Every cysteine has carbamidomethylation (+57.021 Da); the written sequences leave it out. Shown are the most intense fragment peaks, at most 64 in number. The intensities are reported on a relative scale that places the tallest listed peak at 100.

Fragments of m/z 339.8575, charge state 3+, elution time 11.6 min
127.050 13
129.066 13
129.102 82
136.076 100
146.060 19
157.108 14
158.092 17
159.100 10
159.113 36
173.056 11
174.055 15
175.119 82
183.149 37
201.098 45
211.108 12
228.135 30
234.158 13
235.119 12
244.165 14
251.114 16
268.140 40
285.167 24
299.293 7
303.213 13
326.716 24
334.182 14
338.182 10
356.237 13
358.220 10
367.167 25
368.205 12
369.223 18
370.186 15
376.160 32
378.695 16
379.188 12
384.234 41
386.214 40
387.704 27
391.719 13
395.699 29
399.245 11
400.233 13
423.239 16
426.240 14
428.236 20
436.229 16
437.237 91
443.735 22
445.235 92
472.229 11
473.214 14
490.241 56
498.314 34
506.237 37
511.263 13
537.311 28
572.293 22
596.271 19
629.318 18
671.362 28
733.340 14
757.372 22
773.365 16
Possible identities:
* KKHENHPK, 0.45
Neutral mass: 1016.551 Da
Identified fragments: {"b2^2+": 129.102, "y2": 244.165, "precursor-NH3^3+": 334.182, "b6-H2O^2+": 378.695, "b6-NH3^2+": 379.188, "b6^2+": 387.704, "b7^2+": 436.229, "y7^2+": 445.235, "b6-NH3": 757.372}

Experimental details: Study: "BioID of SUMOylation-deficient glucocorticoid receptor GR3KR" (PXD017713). Sample origin: Homo sapiens. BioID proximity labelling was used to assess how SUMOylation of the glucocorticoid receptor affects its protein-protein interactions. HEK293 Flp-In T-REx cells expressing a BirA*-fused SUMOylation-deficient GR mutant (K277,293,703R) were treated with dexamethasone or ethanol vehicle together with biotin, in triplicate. Sample conditions: strain: Flp-In 293 T-REx; material: cells; genotype: BirA*-GR3KR SUMOylation-deficient glucocorticoid receptor (K277,293,703R), tetracycline-inducible; treatment: vehicle (ethanol); time: 6 h; extract: Strep-Tactin biotin pull-down. The peptides come from proteins digested with trypsin. Which instrument and fragmentation? LTQ Orbitrap Elite and HCD.